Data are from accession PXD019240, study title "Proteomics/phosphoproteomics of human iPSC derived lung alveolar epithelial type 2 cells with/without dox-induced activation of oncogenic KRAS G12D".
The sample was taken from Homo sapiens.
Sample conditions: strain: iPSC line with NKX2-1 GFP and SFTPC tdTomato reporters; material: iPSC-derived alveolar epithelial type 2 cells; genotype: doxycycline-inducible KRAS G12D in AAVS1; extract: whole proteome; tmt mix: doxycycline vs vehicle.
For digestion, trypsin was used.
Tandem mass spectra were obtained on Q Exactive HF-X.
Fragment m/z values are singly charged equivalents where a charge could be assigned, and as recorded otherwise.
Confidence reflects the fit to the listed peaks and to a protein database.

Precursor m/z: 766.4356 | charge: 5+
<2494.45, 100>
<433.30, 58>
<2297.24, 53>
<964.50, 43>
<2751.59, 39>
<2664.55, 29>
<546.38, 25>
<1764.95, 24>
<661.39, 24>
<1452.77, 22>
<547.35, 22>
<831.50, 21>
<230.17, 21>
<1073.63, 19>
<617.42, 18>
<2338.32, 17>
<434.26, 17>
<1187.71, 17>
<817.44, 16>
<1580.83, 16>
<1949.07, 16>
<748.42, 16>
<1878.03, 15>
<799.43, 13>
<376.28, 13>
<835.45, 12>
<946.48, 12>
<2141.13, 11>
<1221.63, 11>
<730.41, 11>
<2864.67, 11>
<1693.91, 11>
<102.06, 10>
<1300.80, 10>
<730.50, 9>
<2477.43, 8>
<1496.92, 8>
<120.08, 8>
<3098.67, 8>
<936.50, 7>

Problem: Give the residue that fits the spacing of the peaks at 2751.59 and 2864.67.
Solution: Spacing 113.08 -> leucine or isoleucine (L/I), residue mass 113.08.

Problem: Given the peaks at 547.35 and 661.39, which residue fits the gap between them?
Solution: The peaks are 114.04 apart, matching asparagine (N) with residue mass 114.04.

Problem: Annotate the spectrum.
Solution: 376.28 [y1 +K(+229.16)]; 433.30 [y2 +G]; 546.38 [y3 +I]; 617.42 [y4 +A]; 730.50 [y5 +L]; 2494.45 [y20]; 2664.55 [y22 +GL]; 2751.59 [y23 +S]; 2864.67 [y24 +L]; 434.26 [b2 +(+229.16)-GF]; 547.35 [b3 +L]; 661.39 [b4 +N]; 748.42 [b5 +S]; 835.45 [b6 +S]; 964.50 [b7 +E]; 1221.63 [b10 +LSG]; 3098.67 [b26]; 2477.43 [y20-17]; 730.41 [b5-18]; 817.44 [b6-18]; 946.48 [b7-18]; 936.50 [a7]; 102.06 [imm. E]; 120.08 [imm. F]; 230.17 [cleaved tag]

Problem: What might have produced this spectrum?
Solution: (+229.16)-GFLNSSELSGLPAGPDREGSLK(+229.16)DQLALAIGK(+229.16) (0.99)